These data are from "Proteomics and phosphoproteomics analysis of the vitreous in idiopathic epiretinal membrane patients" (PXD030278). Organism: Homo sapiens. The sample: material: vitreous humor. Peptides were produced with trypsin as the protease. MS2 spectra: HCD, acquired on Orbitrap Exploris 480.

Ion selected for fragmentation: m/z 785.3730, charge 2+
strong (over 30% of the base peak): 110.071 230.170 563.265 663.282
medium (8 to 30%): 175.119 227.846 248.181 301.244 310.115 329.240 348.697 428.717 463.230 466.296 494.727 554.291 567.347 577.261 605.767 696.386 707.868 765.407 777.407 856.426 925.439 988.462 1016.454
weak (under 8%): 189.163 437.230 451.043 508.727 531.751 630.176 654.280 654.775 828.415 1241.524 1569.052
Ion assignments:
- 554.291: y5
- 1241.524: y10
- 329.240: b1 +[+229.1629]-V
- 466.296: b2 +H
- 567.347: b3 +T
- 696.386: b4 +E
- 856.426: b5 +C[+57.0215]
- 428.717: b5(2+)
- 1016.454: b6 +C[+57.0215]
- 508.727: b6(2+)
- 577.261: b7(2+) +H
- 605.767: b8(2+) +G
- 663.282: b9(2+) +D
- 654.280: b9-H2O(2+)
- 301.244: a1
- 988.462: a6
- 310.115: internal HGD
- 110.071: Imm-H
- 230.170: intact tag
- 654.775: b9-H2O(2+)+i
Top candidate: [+229.1629]-VHTEC[+57.0215]C[+57.0215]HGDLL
Match confidence: high, 99%
Other candidates: none close
Molecular formula: C62[13C]4H105N18[15N]O21S2 | Monoisotopic mass: 1568.7278 Da | Cleavages seen: 9 of 10 | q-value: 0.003 | Taxon: Homo sapiens | Observed mass: 1568.731 Da | Stretches of unproven order: none